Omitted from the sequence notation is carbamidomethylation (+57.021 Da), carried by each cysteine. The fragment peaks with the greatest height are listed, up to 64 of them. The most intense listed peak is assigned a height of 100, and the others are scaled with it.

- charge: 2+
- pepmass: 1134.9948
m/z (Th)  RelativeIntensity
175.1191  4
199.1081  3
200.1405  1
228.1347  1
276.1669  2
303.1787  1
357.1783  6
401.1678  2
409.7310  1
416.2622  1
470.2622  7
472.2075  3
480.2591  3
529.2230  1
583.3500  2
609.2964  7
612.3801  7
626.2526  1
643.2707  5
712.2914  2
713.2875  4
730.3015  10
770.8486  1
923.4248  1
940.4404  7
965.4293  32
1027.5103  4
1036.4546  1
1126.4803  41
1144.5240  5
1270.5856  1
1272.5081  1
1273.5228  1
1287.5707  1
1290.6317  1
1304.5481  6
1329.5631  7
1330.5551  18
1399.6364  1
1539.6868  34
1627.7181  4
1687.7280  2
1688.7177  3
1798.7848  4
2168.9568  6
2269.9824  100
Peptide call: TPSDAGNSPIGFCPGSDEGFTR
Certainty: 98%
Modifications: only the fixed ones; Formula: C95H141N27O36S; Matched intensity: 51%; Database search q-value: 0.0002; Protein match: Syntabulin (SYBU, Q9NX95); Location: 92-113; Taxon: Homo sapiens; Observed mass: 2267.975 Da; Residues the ladder does not order: T1-P2, S3-D4, P9-I10, P14-D17, G19-F20
Matched peaks: precursor-NH3++ 1126.4803; y14 1539.6868; y9 965.4293; b8 730.3015; y12 1329.5631; y5 609.2964; b10 940.4404; b13 1304.5481; b7 643.2707; b12 1144.5240; b8-NH3 713.2875; y1 175.1191; y4 480.2591; b5 472.2075; b2 199.1081; b8-H2O 712.2914; b4 401.1678; y2 276.1669; b10-NH3 923.4248; y11 1272.5081; b7-NH3 626.2526; b6 529.2230

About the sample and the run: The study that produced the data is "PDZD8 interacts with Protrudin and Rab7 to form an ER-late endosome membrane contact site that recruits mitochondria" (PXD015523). The origin of the sample is Homo sapiens. The sample: strain: HCT116; material: cells; treatment: DSP crosslinking; extract: immunoprecipitation, on-bead tryptic digest. The digestion used trypsin. Which instrument? Q Exactive Plus. These are deconvoluted peaks, so an ion of higher charge, the precursor included, can appear at its 1+ m/z.